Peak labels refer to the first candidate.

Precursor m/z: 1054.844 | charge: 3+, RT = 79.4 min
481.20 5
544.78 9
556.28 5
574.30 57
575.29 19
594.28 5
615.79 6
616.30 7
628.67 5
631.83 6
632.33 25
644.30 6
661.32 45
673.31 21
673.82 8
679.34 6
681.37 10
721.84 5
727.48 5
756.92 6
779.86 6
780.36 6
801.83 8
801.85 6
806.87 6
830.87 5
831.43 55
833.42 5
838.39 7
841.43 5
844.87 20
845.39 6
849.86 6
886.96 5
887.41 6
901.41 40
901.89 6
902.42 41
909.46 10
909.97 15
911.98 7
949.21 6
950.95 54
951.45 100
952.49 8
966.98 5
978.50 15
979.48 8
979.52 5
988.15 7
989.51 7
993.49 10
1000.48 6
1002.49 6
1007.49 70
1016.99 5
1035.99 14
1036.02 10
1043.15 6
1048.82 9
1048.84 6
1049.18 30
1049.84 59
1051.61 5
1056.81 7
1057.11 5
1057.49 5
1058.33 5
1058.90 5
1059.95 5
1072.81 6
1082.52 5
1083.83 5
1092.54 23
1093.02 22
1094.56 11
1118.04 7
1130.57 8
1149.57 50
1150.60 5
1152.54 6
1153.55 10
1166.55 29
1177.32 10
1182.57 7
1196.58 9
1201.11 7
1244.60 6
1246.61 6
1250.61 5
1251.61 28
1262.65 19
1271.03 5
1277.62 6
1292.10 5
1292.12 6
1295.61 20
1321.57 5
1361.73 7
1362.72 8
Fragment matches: 951.45 [b(17) 2+ isotope], 1007.49 [b(18) 2+], 950.95 [b(17) 2+], 1149.57 [y(11)], 901.41 [b(16) 2+], 1049.18 [prec-NH3 3+], 1092.54 [y(10)], 1093.02 [b(20) 2+], 673.31 [b(12) 2+], 844.87 [b(15) 2+], 1262.65 [y(12)], 575.29 [y(11) 2+], 978.50 [y(9)], 909.97 [y(17) 2+ isotope], 1035.99 [b(19) 2+], 681.37 [y(13) 2+], 909.46 [y(17) 2+], 1362.72 [y(13) isotope], 616.30 [b(11) 2+ isotope], 1361.73 [y(13)], 615.79 [b(11) 2+], 1048.84 [prec-H2O 3+], 631.83 [y(12) 2+], 966.98 [y(18) 2+], 721.84 [b(13) 2+], 1250.61 [b(23)-H2O 2+]
Putative peptide: LSPFHGPGHWNDPDMLVIGNYGLSPGQSR[Methyl]
Match confidence: 35%
Alternatives: none in contention
Measured neutral mass: 3161.510 Da

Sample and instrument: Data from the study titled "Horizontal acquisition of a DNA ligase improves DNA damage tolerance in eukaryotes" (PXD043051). The material is from Adineta vaga. Conditions of this sample: material: whole animal soluble protein extract. Proteins were digested with trypsin. Recorded on timsTOF Pro.